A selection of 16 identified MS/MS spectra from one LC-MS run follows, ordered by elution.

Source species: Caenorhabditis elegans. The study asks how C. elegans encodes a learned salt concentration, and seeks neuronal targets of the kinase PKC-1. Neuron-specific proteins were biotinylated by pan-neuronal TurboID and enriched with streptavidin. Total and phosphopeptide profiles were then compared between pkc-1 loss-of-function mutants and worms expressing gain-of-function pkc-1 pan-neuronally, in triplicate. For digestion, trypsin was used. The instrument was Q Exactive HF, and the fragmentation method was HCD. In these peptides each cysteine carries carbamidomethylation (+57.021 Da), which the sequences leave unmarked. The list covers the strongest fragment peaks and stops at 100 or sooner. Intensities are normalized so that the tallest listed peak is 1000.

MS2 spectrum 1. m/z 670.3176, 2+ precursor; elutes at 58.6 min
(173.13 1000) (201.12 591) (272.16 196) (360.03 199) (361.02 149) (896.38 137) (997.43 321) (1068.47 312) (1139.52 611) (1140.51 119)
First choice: TVAATNMNSTSSR, probability 90%
Marked peaks:
173.13  a(2)
201.12  b(2)
272.16  b(3)
896.38  y(8)
997.43  y(9)
1068.47  y(10)
1139.52  y(11)

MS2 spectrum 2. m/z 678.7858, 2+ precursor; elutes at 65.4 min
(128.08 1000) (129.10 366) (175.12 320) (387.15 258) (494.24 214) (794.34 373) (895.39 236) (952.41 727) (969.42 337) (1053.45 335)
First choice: DSTTGTDGGAFGDR, probability 90%
Marked peaks:
175.12  y(1)
387.15  b(4)-H2O
494.24  y(4)
794.34  y(8)
895.39  y(9)
952.41  y(10)
1053.45  y(11)

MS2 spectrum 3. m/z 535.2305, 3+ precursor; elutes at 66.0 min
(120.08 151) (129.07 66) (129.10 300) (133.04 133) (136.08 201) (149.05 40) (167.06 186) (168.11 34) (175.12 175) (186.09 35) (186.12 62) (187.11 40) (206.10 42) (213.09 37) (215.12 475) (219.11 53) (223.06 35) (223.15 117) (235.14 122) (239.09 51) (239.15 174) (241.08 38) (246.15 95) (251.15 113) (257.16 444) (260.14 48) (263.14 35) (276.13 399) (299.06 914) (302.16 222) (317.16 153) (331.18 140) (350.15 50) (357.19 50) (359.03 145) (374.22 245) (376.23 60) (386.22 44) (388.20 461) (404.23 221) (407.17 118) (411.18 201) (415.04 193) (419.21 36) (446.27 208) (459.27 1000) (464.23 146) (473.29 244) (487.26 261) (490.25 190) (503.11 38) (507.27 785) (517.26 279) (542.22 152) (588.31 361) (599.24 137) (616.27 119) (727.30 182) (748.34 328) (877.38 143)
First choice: HICMGQECDVQAR, probability 99%
Marked peaks:
133.04  Imm-C(cam)
175.12  y(1)
206.10  b(3) 2+
223.15  a(2)
246.15  y(2)
251.15  b(2)
357.19  y(3)-NH3
374.22  y(3)
411.18  b(3)
473.29  y(4)
542.22  b(4)
588.31  y(5)
599.24  b(5)
727.30  b(6)
748.34  y(6)
877.38  y(7)

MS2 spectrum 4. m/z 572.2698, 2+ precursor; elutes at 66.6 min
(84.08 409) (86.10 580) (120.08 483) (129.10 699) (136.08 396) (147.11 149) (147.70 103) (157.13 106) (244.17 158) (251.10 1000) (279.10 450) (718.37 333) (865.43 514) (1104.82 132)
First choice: DYFEQAKDK, probability 90%
Marked peaks:
84.08  Imm-K-NH3
120.08  Imm-F
129.10  y(1)-H2O
136.08  Imm-Y
147.11  y(1)
251.10  a(2)
279.10  b(2)
718.37  y(6)
865.43  y(7)

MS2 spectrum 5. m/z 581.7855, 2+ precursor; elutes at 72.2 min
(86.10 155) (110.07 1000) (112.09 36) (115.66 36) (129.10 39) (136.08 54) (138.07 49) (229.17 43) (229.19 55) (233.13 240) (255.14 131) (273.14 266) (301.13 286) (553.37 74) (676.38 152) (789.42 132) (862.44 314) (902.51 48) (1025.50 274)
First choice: HYADQLYPR, probability 90%
Marked peaks:
86.10  Imm-L/I
110.07  Imm-H
112.09  Imm-R-NH3
136.08  Imm-Y
255.14  y(2)-NH3
273.14  a(2)
301.13  b(2)
676.38  y(5)
862.44  y(7)
1025.50  y(8)

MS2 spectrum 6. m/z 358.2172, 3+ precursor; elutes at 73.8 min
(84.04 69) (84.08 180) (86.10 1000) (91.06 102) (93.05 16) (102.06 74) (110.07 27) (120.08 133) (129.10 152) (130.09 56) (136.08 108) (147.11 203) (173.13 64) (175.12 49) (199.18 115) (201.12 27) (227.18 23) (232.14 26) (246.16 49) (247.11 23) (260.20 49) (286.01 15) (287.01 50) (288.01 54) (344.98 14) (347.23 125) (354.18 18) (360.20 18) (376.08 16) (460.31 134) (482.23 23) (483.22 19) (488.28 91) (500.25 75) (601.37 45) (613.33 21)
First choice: KANGEILSIK, probability 99%
Marked peaks:
84.04  Imm-E-H2O
84.08  Imm-K-NH3
86.10  Imm-L/I
102.06  Imm-E
129.10  y(1)-H2O
130.09  y(1)-NH3
147.11  y(1)
173.13  int LS-CO
199.18  int IL-CO
201.12  int LS
227.18  int IL
260.20  y(2)
347.23  y(3)
354.18  b(4)-NH3
460.31  y(4)
482.23  b(5)-H2O
483.22  b(5)-NH3
500.25  b(5)
613.33  b(6)

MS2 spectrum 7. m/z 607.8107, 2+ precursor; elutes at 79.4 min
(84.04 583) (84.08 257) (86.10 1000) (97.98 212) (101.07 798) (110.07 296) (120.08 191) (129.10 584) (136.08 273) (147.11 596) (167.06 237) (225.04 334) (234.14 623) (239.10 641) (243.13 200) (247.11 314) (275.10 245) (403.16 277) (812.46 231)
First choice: [Gln->pyro-Glu]-QYQSAAHLVSK, probability 90%
Marked peaks:
84.04  a(1)
84.08  Imm-K-NH3
86.10  Imm-L/I
101.07  Imm-Q
110.07  Imm-H
129.10  y(1)-H2O
136.08  Imm-Y
147.11  y(1)
234.14  y(2)
247.11  a(2)
275.10  b(2)
403.16  b(3)
812.46  y(8)

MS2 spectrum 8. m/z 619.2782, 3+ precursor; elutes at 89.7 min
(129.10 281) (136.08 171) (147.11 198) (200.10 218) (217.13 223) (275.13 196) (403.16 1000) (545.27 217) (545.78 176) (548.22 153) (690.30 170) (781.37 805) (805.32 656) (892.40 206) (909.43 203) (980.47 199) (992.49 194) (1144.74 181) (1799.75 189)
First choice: HHASDAADAAQDAFDSVK, probability 90%
Marked peaks:
129.10  y(1)-H2O
147.11  y(1)
200.10  int AQ
275.13  b(2)
403.16  b(8) 2+
548.22  b(5)
690.30  b(7)
781.37  y(7)
805.32  b(8)
892.40  y(8)-NH3
909.43  y(8)
980.47  y(9)

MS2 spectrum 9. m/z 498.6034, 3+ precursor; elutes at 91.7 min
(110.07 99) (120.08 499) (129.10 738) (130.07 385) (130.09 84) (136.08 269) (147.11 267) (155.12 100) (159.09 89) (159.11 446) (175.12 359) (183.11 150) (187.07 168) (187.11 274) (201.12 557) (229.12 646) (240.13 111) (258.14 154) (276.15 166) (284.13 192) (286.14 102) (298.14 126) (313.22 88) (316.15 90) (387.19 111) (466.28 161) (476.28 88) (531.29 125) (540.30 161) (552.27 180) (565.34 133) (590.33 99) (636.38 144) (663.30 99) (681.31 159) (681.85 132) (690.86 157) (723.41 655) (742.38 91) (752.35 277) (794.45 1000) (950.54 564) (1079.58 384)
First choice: IDSVEGVASAVYKR, probability 99%
Marked peaks:
136.08  Imm-Y
159.11  int SV-CO
175.12  y(1)
187.07  int EG
187.11  int SV
201.12  a(2)
229.12  b(2)
240.13  int VAS-H2O
258.14  int VAS
286.14  int VEG
298.14  b(3)-H2O
316.15  b(3)
466.28  y(3)
531.29  y(10)-H2O 2+
540.30  y(10) 2+
565.34  y(4)
636.38  y(5)
681.85  y(13)-H2O 2+
690.86  y(13) 2+
723.41  y(6)
794.45  y(7)
950.54  y(9)
1079.58  y(10)

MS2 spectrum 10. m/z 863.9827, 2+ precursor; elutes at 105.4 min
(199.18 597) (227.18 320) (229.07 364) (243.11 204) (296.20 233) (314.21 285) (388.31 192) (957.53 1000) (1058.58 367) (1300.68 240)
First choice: ILSLNQTPTEQLIEK, probability 90%
Marked peaks:
199.18  a(2)
227.18  b(2)
243.11  int NQ
296.20  b(3)-H2O
314.21  b(3)
957.53  y(8)
1058.58  y(9)
1300.68  y(11)

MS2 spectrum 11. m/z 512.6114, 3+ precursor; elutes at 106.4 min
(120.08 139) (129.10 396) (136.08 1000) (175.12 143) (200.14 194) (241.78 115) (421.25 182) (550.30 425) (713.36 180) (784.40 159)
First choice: NILKDPAAYEVFR, probability 90%
Marked peaks:
120.08  Imm-F
136.08  Imm-Y
175.12  y(1)
200.14  a(2)
421.25  y(3)
550.30  y(4)
713.36  y(5)
784.40  y(6)

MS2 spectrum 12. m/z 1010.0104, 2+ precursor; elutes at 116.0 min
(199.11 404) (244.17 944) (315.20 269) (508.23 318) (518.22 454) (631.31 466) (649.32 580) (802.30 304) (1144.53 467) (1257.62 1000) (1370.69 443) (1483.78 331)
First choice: TPSSYIILEDEDLEVAPK, probability 90%
Marked peaks:
199.11  b(2)
244.17  y(2)
315.20  y(3)
518.22  b(5)-H2O
631.31  b(6)-H2O
649.32  b(6)
1144.53  y(10)
1257.62  y(11)
1370.69  y(12)
1483.78  y(13)

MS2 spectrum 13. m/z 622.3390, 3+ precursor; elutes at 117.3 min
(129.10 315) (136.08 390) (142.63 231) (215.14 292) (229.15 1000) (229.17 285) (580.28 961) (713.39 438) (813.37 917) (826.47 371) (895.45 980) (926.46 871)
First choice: DLKLENILLDEEGHVK, probability 90%
Marked peaks:
129.10  y(1)-H2O
229.15  y(2)-NH3
713.39  b(6)
813.37  y(7)
826.47  b(7)
926.46  y(8)

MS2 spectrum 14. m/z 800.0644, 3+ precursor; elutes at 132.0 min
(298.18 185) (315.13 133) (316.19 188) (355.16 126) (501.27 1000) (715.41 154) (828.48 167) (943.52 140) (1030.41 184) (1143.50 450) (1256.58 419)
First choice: TDSEHPFSEILAQDLTLPQEK, probability 90%
Marked peaks:
315.13  int AQD
355.16  int PQE
501.27  y(4)
715.41  y(6)
828.48  y(7)
943.52  y(8)
1030.41  b(9)
1143.50  b(10)
1256.58  b(11)

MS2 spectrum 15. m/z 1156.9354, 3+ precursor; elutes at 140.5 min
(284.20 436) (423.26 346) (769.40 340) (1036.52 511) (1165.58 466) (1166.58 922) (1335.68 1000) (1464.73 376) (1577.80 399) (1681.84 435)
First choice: AIVAGEVEPTKEQIDTPILEGLEGDQLAELYK, probability 90%
Marked peaks:
284.20  b(3)
423.26  y(3)
769.40  b(8)
1036.52  y(9)
1165.58  y(10)
1335.68  y(12)
1464.73  y(13)
1577.80  y(14)
1681.84  b(16)

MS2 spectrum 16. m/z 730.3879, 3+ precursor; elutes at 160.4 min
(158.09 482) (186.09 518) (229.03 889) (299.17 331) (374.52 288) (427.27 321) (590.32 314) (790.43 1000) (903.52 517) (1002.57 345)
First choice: NAITAATEAACLVLSIDQTVK, probability 90%
Marked peaks:
158.09  a(2)
186.09  b(2)
299.17  b(3)
590.32  y(5)
790.43  y(7)
903.52  y(8)